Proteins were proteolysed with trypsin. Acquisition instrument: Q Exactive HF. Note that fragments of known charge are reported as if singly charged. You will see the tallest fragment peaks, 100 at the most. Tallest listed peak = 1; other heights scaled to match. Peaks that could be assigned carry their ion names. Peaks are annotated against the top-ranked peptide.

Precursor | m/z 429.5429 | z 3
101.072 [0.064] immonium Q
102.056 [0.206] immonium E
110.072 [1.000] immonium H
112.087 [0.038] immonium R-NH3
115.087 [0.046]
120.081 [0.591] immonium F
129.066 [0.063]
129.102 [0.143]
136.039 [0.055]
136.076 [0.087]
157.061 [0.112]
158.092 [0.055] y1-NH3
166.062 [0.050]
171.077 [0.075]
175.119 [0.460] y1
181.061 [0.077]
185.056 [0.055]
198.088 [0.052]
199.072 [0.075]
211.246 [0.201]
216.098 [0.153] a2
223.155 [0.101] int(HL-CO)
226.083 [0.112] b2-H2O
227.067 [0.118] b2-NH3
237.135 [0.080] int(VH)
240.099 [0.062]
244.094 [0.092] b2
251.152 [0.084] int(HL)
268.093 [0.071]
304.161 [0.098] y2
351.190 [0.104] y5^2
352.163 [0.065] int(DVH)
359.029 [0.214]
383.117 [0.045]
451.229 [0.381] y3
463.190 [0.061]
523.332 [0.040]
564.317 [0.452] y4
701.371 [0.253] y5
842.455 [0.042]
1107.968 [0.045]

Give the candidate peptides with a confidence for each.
{"NEQDVHLFER": "very high"}

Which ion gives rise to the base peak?
You are looking at immonium H at m/z 110.072, which corresponds to the immonium ion of histidine.

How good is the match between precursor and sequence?
m/z calculated: 429.5423. Resulting error: +1.4 ppm.

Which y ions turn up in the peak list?
y1, y2, y3, y4 and y5.

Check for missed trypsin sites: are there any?
No missed sites.